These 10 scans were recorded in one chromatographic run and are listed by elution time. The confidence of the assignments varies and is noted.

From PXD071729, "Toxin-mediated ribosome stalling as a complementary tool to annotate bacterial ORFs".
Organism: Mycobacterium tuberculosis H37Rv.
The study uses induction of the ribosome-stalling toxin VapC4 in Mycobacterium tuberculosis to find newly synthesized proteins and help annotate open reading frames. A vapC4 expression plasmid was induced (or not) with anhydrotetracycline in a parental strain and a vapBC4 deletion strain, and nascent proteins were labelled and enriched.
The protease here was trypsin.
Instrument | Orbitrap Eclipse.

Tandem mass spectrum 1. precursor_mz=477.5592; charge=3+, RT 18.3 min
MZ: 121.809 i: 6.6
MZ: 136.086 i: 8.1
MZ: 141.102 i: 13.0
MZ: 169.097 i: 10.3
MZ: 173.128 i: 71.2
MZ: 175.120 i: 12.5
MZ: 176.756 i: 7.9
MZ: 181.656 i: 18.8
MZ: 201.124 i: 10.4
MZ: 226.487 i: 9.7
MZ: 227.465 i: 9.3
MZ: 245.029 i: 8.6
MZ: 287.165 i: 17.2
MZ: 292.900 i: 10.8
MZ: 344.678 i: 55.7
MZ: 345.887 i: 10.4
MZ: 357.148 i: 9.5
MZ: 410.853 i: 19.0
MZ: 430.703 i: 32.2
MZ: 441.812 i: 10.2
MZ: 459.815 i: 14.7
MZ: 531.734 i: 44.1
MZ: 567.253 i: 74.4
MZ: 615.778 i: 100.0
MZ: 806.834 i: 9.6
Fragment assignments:
| m/z | ion |
|---|---|
| 141.102 | int PA-CO |
| 169.097 | int PA |
| 173.128 | a2 |
| 175.120 | y1 |
| 201.124 | b2 |
| 287.165 | y4++ |
| 344.678 | y5++ |
| 410.853 | y11+++ |
| 430.703 | y7++ |
| 531.734 | y9++ |
| 567.253 | y10++ |
| 615.778 | y11++ |
Peptide matches:
  TVPASDGDDRNQR | 99%
Error: +0.8 ppm
Intensity explained: 77%
From protein: Acyl-AMP synthetase (fadD31, I6Y7V6)

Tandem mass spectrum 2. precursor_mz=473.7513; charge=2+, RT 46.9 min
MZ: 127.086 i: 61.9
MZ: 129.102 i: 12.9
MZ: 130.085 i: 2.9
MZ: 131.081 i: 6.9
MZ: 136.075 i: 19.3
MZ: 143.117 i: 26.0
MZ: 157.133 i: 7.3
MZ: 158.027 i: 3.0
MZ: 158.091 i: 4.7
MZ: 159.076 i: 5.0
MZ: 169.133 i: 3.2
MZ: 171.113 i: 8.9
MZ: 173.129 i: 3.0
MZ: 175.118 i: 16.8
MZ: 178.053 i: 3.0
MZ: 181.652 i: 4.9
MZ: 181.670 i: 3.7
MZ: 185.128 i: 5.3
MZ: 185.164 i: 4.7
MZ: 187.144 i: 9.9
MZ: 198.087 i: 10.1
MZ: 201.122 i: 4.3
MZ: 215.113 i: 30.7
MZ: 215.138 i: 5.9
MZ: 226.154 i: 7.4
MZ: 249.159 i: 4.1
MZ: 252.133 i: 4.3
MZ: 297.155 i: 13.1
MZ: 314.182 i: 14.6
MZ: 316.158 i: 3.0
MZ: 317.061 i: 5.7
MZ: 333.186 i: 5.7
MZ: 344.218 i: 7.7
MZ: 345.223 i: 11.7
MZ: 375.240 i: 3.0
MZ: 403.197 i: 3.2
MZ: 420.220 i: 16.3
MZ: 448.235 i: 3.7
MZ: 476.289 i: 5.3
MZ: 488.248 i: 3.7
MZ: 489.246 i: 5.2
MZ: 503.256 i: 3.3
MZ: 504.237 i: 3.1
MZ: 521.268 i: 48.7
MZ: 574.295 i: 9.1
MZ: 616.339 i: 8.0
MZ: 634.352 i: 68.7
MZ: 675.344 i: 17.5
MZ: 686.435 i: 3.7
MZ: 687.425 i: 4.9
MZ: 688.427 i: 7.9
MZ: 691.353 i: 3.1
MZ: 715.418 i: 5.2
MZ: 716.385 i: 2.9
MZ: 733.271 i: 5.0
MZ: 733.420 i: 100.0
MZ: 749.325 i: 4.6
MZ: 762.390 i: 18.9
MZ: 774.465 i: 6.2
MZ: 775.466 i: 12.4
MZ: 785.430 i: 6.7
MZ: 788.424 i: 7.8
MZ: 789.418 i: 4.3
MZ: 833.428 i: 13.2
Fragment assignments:
| m/z | ion |
|---|---|
| 131.081 | a2 |
| 158.091 | y1-NH3 |
| 159.076 | b2 |
| 175.118 | y1 |
| 215.113 | y2-NH3 |
| 345.223 | y3 |
| 574.295 | y5 |
| 675.344 | y6 |
| 788.424 | y7 |
Peptide matches:
  SALTNDLGR | 75%

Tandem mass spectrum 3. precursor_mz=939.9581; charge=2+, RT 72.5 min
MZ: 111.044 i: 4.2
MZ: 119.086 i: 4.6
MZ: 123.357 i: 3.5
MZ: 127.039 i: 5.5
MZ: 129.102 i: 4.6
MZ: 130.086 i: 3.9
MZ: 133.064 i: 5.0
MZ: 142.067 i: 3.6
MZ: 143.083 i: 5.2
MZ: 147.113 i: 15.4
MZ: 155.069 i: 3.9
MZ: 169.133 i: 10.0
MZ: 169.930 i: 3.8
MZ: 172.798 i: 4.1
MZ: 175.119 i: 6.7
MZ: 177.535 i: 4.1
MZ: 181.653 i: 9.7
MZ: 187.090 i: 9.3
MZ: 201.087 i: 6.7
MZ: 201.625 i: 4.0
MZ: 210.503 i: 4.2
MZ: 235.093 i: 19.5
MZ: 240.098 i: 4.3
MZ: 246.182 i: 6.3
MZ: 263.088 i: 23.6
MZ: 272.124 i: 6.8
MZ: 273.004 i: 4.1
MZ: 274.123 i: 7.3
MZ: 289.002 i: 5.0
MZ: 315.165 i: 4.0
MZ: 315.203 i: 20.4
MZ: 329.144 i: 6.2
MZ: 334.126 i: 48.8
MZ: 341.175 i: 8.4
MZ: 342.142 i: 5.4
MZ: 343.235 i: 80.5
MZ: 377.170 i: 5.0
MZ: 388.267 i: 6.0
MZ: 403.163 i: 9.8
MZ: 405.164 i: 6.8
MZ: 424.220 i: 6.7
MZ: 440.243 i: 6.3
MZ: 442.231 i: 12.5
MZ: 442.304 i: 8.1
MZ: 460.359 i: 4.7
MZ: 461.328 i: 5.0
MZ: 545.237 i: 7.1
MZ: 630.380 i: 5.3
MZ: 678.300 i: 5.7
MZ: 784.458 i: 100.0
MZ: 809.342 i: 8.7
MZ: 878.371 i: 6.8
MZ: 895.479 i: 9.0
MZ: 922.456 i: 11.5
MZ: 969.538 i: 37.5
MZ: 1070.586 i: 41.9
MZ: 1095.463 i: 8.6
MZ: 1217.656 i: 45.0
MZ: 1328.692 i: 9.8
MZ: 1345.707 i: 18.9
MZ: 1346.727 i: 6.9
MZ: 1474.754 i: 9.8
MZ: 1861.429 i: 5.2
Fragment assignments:
| m/z | ion |
|---|---|
| 129.102 | y1-H2O |
| 130.086 | y1-NH3 |
| 143.083 | int AA |
| 147.113 | y1 |
| 201.087 | int AE |
| 235.093 | a2 |
| 246.182 | y2 |
| 263.088 | b2 |
| 272.124 | int AAE |
| 274.123 | int MAA |
| 329.144 | int AEQ |
| 334.126 | b3 |
| 343.235 | y3 |
| 377.170 | a4 |
| 403.163 | int MAAE |
| 405.164 | b4 |
| 442.231 | int PGSTV |
| 442.304 | y4 |
| 630.380 | y6 |
| 784.458 | y8 |
| 969.538 | y10 |
| 1070.586 | y11 |
| 1095.463 | b10 |
| 1217.656 | y12 |
| 1328.692 | y13-NH3 |
| 1345.707 | y13 |
| 1474.754 | y14 |
Peptide matches:
  MMAAEQFTGQPGSTVPVK | 99%
Error: +0.0 ppm
Intensity explained: 71%
From protein: ATP synthase subunit beta (atpD, P9WPU5)

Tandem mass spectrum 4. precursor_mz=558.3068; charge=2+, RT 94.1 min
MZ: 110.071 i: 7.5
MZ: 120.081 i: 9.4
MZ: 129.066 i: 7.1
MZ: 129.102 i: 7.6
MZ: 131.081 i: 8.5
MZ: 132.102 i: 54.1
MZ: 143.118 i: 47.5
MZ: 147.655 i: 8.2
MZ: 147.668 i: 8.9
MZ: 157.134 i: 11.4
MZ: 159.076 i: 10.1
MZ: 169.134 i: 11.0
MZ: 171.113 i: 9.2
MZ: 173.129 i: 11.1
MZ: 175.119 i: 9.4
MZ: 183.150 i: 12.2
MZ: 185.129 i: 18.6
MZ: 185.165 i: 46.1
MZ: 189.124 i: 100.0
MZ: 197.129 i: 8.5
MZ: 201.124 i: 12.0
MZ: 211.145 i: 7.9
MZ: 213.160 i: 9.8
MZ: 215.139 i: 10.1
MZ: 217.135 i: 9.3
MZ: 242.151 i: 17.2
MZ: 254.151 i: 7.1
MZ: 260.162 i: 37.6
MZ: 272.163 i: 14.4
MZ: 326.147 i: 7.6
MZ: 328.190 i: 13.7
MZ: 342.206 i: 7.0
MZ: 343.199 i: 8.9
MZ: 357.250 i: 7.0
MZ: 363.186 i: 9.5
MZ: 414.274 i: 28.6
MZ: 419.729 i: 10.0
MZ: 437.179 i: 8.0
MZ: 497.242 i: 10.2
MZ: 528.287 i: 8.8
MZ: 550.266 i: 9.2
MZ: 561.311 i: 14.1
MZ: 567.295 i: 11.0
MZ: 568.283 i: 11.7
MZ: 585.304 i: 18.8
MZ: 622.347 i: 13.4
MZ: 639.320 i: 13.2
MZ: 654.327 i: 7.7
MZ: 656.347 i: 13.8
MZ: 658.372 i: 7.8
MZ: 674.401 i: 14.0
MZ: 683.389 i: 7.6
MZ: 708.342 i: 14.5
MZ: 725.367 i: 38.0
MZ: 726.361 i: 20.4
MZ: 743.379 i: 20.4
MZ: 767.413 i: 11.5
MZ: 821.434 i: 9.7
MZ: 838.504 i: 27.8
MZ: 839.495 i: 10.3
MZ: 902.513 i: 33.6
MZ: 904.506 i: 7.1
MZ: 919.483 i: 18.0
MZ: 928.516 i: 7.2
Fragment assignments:
| m/z | ion |
|---|---|
| 131.081 | a2 |
| 132.102 | y1 |
| 159.076 | b2 |
| 171.113 | y2-H2O |
| 189.124 | y2 |
| 242.151 | y3-H2O |
| 254.151 | b3-H2O |
| 260.162 | y3 |
| 272.163 | b3 |
| 343.199 | int AASI |
| 497.242 | b5-NH3 |
| 567.295 | b6-H2O |
| 568.283 | b6-NH3 |
| 585.304 | b6 |
| 639.320 | b7-NH3 |
| 656.347 | b7 |
| 725.367 | b8-H2O |
| 743.379 | b8 |
Peptide matches:
  SALQNAASIAGL | 99%
Error: +0.7 ppm
Intensity explained: 40%
From protein: Chaperonin GroEL 2 (groEL2, P9WPE7)

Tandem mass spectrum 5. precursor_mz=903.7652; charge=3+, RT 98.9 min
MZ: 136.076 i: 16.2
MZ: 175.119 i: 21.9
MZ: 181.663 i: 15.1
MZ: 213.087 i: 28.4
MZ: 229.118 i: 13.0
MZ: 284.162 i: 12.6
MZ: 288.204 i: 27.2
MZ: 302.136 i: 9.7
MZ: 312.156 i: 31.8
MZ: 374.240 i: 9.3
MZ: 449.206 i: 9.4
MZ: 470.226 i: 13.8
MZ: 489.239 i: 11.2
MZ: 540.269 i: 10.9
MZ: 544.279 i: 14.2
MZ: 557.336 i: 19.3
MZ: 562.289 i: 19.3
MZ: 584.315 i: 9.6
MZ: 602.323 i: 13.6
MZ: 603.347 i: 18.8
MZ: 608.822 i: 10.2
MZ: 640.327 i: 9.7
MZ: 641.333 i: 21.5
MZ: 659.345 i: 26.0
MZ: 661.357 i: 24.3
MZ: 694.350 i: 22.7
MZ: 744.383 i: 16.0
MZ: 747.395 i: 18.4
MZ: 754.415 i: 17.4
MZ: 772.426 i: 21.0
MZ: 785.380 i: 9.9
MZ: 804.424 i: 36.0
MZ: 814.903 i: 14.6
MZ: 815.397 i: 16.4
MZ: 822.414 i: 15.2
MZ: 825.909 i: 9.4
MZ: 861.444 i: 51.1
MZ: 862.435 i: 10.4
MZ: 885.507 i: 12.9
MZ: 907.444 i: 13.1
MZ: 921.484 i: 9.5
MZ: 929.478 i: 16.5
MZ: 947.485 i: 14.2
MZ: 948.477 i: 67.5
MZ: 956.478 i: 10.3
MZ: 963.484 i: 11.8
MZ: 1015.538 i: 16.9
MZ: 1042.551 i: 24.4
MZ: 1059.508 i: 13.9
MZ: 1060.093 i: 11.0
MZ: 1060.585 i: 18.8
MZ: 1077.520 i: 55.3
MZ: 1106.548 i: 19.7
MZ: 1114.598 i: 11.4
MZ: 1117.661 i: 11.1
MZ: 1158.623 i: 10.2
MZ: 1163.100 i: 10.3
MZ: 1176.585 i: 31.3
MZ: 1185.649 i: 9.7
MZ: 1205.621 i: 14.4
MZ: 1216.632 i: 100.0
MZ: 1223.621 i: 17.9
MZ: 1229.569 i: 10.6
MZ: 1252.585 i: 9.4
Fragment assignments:
| m/z | ion |
|---|---|
| 136.076 | imm. Y |
| 175.119 | y1 |
| 229.118 | b2 |
| 288.204 | y2 |
| 694.350 | y6 |
| 822.414 | y7 |
| 921.484 | y8 |
| 1229.569 | b12 |
| 1252.585 | y11 |
Peptide matches:
  IDESPPGDYAAIINDTDVQGYADIR picked at isotope +1 | 90%
Intensity explained: 12%
From protein: Probable conserved membrane protein (Rv3888c, O05456)

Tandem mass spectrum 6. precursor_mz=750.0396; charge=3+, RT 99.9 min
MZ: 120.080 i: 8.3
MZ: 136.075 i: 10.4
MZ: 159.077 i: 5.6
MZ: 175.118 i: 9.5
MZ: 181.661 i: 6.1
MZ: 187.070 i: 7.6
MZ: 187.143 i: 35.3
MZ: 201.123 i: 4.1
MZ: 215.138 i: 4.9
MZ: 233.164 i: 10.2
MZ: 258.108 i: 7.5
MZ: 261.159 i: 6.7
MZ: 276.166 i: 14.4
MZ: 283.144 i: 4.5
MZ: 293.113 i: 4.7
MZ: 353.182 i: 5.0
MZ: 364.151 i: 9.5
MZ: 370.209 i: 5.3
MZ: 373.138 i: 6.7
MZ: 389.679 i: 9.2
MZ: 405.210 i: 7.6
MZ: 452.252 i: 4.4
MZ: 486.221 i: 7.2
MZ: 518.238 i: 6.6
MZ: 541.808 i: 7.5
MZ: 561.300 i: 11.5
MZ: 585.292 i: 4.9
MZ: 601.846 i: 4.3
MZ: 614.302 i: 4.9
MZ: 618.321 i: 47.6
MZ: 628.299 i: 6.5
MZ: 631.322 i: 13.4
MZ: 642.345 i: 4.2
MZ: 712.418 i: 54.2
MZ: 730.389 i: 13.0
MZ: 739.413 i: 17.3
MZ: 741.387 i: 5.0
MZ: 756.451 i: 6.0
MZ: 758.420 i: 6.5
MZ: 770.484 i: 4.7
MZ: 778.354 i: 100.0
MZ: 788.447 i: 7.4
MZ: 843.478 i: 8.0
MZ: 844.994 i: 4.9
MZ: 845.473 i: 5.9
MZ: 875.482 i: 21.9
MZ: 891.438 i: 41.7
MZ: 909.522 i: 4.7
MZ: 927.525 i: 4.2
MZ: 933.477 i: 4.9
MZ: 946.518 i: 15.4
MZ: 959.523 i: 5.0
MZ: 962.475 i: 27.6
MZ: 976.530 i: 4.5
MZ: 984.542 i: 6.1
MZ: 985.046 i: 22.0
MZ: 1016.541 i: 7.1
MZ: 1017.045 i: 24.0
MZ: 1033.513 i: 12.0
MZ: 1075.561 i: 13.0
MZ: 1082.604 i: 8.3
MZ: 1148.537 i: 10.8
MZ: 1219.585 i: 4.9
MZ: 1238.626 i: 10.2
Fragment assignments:
| m/z | ion |
|---|---|
| 159.077 | int GE-CO |
| 175.118 | y1 |
| 187.070 | int GE |
| 258.108 | int GEA |
| 276.166 | y2 |
| 370.209 | int QQI |
| 373.138 | int GEAD |
| 389.679 | y7++ |
| 405.210 | y3 |
| 518.238 | b4 |
| 561.300 | y5 |
| 618.321 | y6 |
| 631.322 | b5 |
| 730.389 | b6 |
| 778.354 | y7 |
| 843.478 | b7 |
| 891.438 | y8 |
| 962.475 | y9 |
| 1033.513 | y10 |
| 1148.537 | y11 |
| 1219.585 | y12 |
Peptide matches:
  AW[Trp->Kynurenin]QQIVLGEADAAIC[Carbamidomethyl]GGVETR | 85%
Error: +0.7 ppm
Intensity explained: 47%
From protein: 3-oxoacyl-[acyl-carrier-protein] synthase 2 (kasB, P9WQD7)

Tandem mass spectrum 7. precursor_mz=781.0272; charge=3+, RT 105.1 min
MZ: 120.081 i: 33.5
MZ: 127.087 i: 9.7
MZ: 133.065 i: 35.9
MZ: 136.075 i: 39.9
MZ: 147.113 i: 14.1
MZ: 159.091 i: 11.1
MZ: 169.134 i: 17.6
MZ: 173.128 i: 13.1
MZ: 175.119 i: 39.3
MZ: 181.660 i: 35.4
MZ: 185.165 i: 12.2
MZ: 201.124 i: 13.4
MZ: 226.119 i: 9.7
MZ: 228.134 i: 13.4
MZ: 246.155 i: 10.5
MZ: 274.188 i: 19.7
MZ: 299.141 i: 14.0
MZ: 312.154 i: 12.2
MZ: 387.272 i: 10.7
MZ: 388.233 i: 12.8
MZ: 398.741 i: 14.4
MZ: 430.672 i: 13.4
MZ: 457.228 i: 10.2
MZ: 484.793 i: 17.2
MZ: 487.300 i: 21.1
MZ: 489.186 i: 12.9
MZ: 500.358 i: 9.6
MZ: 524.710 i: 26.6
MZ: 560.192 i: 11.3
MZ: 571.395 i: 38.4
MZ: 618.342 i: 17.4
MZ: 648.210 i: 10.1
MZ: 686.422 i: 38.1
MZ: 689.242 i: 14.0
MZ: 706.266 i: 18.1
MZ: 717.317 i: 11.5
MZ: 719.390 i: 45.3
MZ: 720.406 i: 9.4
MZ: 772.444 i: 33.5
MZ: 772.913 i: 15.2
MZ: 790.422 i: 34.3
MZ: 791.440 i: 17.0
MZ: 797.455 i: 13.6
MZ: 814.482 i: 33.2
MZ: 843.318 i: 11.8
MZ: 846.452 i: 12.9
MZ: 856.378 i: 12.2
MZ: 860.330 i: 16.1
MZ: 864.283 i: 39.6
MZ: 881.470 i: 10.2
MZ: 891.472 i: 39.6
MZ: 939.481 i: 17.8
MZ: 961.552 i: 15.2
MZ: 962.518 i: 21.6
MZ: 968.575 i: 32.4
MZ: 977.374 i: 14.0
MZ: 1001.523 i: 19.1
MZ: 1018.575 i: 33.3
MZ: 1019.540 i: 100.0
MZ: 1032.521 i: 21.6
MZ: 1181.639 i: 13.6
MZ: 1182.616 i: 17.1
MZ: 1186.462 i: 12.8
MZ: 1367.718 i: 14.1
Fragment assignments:
| m/z | ion |
|---|---|
| 159.091 | imm. W |
| 175.119 | y1 |
| 228.134 | int VGA |
| 246.155 | y2 |
| 388.233 | y4 |
| 487.300 | y5 |
| 618.342 | y6 |
| 719.390 | y7 |
| 790.422 | y8 |
| 864.283 | b7 |
| 891.472 | y9 |
| 962.518 | y10 |
| 977.374 | b8 |
| 1001.523 | y11-H2O |
| 1019.540 | y11 |
Peptide matches:
  C[Carbamidomethyl]EGDTWDLASSVGATATMVAAAR picked at isotope +1 | 99%
Intensity explained: 33%
From protein: Putative S-adenosyl-L-methionine-dependent methyltransferase Rv0726c (Rv0726c, P9WFI7)

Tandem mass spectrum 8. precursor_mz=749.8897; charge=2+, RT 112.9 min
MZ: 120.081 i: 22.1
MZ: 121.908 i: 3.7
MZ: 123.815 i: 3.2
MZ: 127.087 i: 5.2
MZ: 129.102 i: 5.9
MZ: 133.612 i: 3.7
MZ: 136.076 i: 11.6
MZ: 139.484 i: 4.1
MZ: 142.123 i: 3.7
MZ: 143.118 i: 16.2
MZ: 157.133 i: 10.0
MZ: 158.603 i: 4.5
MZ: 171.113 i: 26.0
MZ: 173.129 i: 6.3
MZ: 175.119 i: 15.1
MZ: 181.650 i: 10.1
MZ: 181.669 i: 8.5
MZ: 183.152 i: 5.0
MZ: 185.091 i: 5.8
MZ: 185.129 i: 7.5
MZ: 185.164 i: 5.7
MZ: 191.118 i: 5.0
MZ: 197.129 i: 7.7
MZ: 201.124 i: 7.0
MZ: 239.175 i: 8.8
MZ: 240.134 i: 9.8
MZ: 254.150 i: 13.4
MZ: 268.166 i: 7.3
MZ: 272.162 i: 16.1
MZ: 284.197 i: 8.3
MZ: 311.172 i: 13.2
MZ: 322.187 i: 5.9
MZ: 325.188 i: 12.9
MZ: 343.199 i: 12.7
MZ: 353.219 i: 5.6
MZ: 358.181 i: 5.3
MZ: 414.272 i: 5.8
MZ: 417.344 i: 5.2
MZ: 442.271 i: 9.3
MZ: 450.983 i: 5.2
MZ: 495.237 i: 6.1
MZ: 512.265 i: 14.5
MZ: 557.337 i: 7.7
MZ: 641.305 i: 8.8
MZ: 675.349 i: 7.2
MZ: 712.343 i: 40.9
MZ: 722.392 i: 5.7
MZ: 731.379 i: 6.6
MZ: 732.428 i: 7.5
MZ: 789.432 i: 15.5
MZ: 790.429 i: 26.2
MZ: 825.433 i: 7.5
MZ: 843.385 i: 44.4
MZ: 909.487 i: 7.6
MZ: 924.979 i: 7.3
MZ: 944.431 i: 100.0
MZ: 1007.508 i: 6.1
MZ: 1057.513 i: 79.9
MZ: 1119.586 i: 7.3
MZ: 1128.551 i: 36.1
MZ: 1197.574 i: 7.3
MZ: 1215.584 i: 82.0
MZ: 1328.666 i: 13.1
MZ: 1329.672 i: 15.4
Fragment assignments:
| m/z | ion |
|---|---|
| 120.081 | imm. F |
| 143.118 | a2 |
| 157.133 | int AL-CO |
| 171.113 | b2 |
| 173.129 | int LS-CO |
| 175.119 | y1 |
| 185.129 | int AL |
| 201.124 | int LS |
| 254.150 | int ALS-H2O |
| 272.162 | int ALS |
| 284.197 | b3 |
| 322.187 | y2 |
| 343.199 | int ALSA |
| 353.219 | b4-H2O |
| 414.272 | a5 |
| 442.271 | b5 |
| 495.237 | y3-NH3 |
| 512.265 | y3 |
| 641.305 | y4 |
| 712.343 | y5 |
| 843.385 | y6 |
| 944.431 | y7 |
| 1057.513 | y8 |
| 1128.551 | y9 |
| 1197.574 | y10-H2O |
| 1215.584 | y10 |
| 1328.666 | y11 |
| 1329.672 | y11 isotope |
Peptide matches:
  VALSALTMAEW[Trp->Kynurenin]FR | 90%
Error: -0.1 ppm
Intensity explained: 70%
From protein: ATP synthase subunit beta (atpD, P9WPU5)

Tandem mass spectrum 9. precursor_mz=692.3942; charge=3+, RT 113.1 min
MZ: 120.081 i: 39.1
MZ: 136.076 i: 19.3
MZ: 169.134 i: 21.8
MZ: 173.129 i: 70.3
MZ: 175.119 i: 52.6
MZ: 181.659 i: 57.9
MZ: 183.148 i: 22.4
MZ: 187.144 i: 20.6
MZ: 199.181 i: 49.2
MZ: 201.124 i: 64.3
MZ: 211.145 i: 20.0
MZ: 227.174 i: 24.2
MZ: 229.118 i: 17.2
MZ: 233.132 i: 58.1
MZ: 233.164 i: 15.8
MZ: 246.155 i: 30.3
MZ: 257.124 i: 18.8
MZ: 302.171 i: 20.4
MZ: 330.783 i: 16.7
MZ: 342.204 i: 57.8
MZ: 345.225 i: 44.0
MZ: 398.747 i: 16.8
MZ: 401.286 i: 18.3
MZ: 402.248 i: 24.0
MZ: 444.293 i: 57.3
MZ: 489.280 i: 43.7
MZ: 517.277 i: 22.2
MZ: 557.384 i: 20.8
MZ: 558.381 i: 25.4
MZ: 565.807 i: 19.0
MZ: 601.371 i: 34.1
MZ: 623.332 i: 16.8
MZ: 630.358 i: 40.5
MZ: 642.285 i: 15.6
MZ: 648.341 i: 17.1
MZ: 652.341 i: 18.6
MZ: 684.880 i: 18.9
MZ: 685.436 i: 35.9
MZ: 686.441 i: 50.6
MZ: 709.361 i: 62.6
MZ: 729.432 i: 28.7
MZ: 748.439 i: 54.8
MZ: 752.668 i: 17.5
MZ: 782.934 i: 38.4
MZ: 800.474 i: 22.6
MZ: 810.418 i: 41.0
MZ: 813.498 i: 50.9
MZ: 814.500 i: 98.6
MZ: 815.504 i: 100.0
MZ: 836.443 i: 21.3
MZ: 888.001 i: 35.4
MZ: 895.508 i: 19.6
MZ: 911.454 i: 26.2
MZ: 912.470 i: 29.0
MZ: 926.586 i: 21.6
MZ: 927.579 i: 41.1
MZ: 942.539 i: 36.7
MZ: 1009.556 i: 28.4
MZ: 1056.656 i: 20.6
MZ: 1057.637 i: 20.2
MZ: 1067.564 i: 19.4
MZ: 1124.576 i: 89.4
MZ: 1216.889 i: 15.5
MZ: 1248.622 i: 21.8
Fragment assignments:
| m/z | ion |
|---|---|
| 173.129 | a2 |
| 175.119 | y1 |
| 201.124 | b2 |
| 246.155 | y2 |
| 302.171 | b3 |
| 345.225 | y3 |
| 402.248 | y4 |
| 517.277 | y5 |
| 630.358 | y6 |
| 729.432 | y7 |
| 800.474 | y8 |
| 942.539 | y10 |
Peptide matches:
  SLTPIPVHWVAAAVLDGVAR picked at isotope +3 | 99%
Intensity explained: 21%
From protein: Probable oxidoreductase (Rv1050, O53398)

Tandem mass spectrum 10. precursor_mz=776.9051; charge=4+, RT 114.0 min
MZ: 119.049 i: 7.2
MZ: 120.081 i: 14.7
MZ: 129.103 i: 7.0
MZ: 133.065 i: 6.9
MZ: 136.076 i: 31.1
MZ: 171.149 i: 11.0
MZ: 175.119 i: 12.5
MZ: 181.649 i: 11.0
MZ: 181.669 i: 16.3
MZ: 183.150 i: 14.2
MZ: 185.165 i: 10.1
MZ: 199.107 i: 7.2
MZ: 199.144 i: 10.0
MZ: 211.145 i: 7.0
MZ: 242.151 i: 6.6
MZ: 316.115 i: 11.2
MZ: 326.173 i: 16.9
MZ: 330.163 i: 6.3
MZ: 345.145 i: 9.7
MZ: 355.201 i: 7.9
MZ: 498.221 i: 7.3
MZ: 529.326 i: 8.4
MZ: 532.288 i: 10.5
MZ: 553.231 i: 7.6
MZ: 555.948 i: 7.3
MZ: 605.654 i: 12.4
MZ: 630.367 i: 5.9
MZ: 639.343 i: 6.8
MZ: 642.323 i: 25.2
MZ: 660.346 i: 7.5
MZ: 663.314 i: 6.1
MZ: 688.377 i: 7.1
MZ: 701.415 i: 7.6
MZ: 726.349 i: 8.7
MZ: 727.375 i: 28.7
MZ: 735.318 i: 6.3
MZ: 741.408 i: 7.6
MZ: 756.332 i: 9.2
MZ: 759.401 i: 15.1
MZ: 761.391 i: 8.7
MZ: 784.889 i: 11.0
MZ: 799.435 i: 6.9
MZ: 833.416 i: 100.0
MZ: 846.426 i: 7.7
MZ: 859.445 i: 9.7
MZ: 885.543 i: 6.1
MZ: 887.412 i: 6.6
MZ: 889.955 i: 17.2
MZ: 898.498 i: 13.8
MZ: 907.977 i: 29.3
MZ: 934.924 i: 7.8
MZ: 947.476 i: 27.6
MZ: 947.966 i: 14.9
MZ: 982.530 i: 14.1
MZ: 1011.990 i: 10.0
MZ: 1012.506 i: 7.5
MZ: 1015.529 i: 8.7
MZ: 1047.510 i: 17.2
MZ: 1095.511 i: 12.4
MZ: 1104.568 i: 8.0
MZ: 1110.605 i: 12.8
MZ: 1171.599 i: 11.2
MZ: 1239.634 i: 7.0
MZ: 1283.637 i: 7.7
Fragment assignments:
| m/z | ion |
|---|---|
| 171.149 | a2 |
| 175.119 | y1 |
| 199.144 | b2 |
| 316.115 | int AED |
| 326.173 | int DPL |
| 529.326 | y4 |
| 555.948 | y15+++ |
| 642.323 | y11++ |
| 688.377 | b6 |
| 727.375 | y13++ |
| 784.889 | y14++ |
| 833.416 | y15++ |
| 889.955 | y16++ |
| 898.498 | b8 |
| 947.476 | y17++ |
| 1011.990 | y18++ |
| 1047.510 | y19++ |
| 1283.637 | y11 |
Peptide matches:
  VVW[Trp->Kynurenin]LADPLIAEDLPDGLPEALNDDTRPR | 35%